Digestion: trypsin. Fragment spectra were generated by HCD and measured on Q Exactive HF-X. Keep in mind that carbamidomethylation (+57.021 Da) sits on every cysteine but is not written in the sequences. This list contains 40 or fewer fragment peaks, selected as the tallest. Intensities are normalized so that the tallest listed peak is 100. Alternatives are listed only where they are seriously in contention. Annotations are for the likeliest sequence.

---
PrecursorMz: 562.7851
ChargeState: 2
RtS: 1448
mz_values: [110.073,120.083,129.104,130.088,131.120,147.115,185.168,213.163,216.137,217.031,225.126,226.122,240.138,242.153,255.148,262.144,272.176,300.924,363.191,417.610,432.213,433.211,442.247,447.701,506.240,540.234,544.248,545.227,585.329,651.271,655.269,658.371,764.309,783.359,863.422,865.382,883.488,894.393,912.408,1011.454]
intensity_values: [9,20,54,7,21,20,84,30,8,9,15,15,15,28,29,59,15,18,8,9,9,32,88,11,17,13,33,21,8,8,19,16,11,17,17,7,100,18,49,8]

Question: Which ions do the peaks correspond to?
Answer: 147.115 y1, 262.144 y2, 540.234 y4, 655.269 y5, 783.359 y6, 912.408 y7, 1011.454 y8, 506.240 y8++, 213.163 b2, 585.329 b5, 863.422 b7, 432.213 b7++, 129.104 y1-H2O, 130.088 y1-NH3, 894.393 y7-H2O, 447.701 y7-H2O++, 185.168 a2

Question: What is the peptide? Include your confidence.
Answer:
1. LVEKDYDDK - confident, 99%

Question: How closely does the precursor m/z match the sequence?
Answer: The calculated m/z is 562.7771, so the error is +14.2 ppm.

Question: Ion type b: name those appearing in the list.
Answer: b2, b5 and b7.